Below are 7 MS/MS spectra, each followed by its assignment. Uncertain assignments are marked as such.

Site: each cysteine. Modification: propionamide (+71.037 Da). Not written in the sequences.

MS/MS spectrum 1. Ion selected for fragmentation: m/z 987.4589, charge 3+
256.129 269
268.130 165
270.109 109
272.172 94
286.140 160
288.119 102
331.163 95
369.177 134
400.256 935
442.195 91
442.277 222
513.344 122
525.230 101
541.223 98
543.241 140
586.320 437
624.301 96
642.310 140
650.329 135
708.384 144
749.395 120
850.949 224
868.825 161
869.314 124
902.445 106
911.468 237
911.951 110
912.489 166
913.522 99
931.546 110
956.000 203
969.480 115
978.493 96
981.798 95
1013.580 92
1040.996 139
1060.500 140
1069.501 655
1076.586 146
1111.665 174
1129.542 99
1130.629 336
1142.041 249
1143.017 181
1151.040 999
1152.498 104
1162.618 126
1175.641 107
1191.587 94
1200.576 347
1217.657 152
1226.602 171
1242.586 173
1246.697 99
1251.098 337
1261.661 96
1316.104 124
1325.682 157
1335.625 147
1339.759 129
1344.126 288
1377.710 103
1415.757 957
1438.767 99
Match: SSVGETVYGGSDELSDDITQQQLLPGVK and a potassium ion in place of a proton (+37.956 Da), position not fixed by the fragments 0.40
Peak labels:
* 400.256 = y4
* 513.344 = y5
* 1111.665 = y10
* 1377.710 = y12
* 911.468 = y16++
* 1040.996 = y19++
* 1069.501 = y20++
* 1151.040 = y21++
* 1200.576 = y22++
* 1251.098 = y23++
* 1344.126 = y25++
* 331.163 = b4
* 902.445 = y16-H2O++
* 1060.500 = y20-H2O++
* 1142.041 = y21-H2O++
* 1191.587 = y22-H2O++
* 1242.586 = y23-NH3++
* 1335.625 = y25-NH3++
* 256.129 = b3-H2O
* 442.195 = b5-H2O
* 543.241 = b6-H2O
* 642.310 = b7-H2O
* 981.798 = precursor-NH3+++
* 268.130 = int. VGE-H2O
* 270.109 = int. GET-H2O
* 286.140 = int. VGE
* 288.119 = int. GET

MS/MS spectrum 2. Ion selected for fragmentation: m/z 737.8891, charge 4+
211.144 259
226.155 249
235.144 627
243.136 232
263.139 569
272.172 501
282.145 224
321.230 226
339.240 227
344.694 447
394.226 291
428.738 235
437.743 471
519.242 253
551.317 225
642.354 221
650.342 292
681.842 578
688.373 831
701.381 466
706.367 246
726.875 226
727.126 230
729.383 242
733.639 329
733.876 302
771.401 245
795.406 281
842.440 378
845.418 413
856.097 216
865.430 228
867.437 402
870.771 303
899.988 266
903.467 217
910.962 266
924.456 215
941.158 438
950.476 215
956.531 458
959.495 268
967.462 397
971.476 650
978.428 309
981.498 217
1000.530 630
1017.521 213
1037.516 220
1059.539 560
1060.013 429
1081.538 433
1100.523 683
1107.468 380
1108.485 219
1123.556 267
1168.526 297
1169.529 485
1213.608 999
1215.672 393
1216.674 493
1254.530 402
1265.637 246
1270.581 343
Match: KPLPDHVSIVEPKDEILPTTPISEQK plus a calcium ion in place of two protons (+37.947 Da), site not determined 0.40
Peak labels:
* 701.381 = y6
* 903.467 = y8
* 1000.530 = y9
* 867.437 = y15++
* 981.498 = y17++
* 1081.538 = y19++
* 870.771 = y23+++
* 226.155 = b2
* 339.240 = b3
* 551.317 = b5
* 688.373 = b6
* 344.694 = b6++
* 394.226 = b7++
* 437.743 = b8++
* 1215.672 = b11
* 650.342 = b17+++
* 321.230 = b3-H2O
* 428.738 = b8-H2O++
* 733.639 = precursor-NH3++++
* 1216.674 = b11 isotope

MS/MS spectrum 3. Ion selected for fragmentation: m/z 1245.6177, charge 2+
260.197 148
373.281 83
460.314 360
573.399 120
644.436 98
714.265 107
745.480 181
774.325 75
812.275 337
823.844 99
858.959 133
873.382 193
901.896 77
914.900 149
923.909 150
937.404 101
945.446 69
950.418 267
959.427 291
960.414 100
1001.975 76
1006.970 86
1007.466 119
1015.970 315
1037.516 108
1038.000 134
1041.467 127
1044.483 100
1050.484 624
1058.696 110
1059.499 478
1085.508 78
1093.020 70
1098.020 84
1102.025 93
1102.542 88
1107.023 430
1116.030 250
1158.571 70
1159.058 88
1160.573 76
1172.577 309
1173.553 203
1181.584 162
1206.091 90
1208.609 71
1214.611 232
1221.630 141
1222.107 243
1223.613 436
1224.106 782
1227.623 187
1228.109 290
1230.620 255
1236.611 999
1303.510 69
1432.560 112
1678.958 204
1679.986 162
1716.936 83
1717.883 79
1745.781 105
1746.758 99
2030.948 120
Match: no confident match

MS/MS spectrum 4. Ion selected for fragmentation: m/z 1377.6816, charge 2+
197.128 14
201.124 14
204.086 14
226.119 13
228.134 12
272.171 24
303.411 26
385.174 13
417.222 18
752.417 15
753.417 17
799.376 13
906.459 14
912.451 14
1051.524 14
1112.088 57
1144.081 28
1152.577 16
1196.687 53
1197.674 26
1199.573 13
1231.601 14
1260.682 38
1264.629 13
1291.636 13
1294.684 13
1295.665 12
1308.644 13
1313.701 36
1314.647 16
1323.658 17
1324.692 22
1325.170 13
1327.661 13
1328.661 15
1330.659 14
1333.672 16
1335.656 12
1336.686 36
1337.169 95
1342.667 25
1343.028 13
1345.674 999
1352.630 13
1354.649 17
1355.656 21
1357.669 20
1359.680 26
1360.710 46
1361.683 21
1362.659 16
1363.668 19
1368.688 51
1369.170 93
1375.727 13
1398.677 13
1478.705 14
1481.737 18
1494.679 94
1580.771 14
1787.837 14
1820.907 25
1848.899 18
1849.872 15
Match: no reliable match

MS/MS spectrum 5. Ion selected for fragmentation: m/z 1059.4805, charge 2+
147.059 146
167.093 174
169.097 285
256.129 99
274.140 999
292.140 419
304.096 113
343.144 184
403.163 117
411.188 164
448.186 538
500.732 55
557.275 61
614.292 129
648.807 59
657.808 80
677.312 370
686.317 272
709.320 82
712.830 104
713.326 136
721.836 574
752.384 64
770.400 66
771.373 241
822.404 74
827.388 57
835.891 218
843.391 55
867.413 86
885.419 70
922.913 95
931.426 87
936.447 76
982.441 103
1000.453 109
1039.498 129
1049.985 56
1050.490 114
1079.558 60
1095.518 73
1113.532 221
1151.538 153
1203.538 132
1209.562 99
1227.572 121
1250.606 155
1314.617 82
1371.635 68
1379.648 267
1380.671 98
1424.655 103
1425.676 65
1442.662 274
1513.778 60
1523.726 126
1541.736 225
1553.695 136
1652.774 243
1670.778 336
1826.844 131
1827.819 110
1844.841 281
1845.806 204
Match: no confident match

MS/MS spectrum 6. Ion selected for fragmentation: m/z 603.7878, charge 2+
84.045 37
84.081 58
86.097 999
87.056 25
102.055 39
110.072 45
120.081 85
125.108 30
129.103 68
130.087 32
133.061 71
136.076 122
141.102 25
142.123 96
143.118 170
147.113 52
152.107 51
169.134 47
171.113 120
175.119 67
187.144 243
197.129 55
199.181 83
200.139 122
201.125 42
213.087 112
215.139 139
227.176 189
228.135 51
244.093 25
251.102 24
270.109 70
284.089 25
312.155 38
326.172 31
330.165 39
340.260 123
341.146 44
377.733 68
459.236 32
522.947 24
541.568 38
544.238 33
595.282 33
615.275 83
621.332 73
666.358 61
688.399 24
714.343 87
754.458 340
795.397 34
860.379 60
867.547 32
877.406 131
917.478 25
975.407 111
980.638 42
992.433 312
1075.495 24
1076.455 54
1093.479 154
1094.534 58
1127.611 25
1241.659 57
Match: LTDYVAFLEN, carrying a sodium ion in place of a proton (+21.982 Da) at an undetermined site 0.90
Species: Homo sapiens
Peak labels:
* 133.061 = y1
* 544.238 = y4
* 615.275 = y5
* 714.343 = y6
* 877.406 = y7
* 992.433 = y8
* 1093.479 = y9
* 215.139 = b2
* 330.165 = b3
* 860.379 = y7-NH3
* 975.407 = y8-NH3
* 1076.455 = y9-NH3
* 197.129 = b2-H2O
* 312.155 = b3-H2O
* 187.144 = a2
* 143.118 = int. VA-CO
* 171.113 = int. VA
* 86.097 = imm. L/I
* 87.056 = imm. N
* 120.081 = imm. F
* 136.076 = imm. Y

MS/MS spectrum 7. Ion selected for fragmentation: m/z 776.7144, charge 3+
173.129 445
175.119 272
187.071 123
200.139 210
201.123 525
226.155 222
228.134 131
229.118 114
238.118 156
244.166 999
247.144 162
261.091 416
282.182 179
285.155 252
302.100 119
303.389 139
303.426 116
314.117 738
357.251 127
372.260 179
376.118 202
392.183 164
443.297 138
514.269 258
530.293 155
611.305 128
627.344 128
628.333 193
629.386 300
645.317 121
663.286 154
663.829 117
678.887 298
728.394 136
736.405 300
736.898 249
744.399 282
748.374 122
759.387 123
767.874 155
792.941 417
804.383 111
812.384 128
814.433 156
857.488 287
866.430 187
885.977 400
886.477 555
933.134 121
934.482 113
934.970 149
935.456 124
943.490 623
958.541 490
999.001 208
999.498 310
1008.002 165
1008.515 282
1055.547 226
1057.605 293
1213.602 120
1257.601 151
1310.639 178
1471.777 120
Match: [Glu->pyro-Glu]-EAMEDGEIDGNKVTLDWAKPK 0.65
Peak labels:
* 244.166 = y2
* 372.260 = y3
* 443.297 = y4
* 629.386 = y5
* 744.399 = y6
* 857.488 = y7
* 958.541 = y8
* 1057.605 = y9
* 678.887 = y12++
* 1471.777 = y13
* 736.405 = y13++
* 792.941 = y14++
* 885.977 = y16++
* 943.490 = y17++
* 1008.002 = y18++
* 314.117 = b3
* 226.155 = y2-H2O
* 934.482 = y17-H2O++
* 934.970 = y17-NH3++
* 999.001 = y18-H2O++
* 999.498 = y18-NH3++
* 173.129 = int. VT-CO
* 187.071 = int. GE
* 200.139 = int. AK
* 201.123 = int. VT
* 229.118 = int. ID
* 261.091 = int. ME
* 302.100 = int. EDG
* 376.118 = int. MED
* 886.477 = y16++ isotope

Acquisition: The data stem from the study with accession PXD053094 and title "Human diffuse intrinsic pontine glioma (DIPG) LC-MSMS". Source species: Homo sapiens. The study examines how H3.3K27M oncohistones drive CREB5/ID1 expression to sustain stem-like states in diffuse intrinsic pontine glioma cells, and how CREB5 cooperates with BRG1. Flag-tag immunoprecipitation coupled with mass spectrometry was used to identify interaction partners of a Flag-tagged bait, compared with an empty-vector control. Whole-cell lysates of DIPG cells immunoprecipitated with anti-Flag affinity gel, eluates run on SDS-PAGE, Coomassie-stained bands excised, in-gel digested and analysed by LC-MS/MS on a Q Exactive HF; database search against human UniProt at 1% FDR. Sample conditions: material: anti-Flag immunoprecipitate from whole-cell lysate; extract: Flag affinity pull-down, SDS-PAGE gel bands. Proteins were digested with trypsin. Measured on Q Exactive HF (HCD).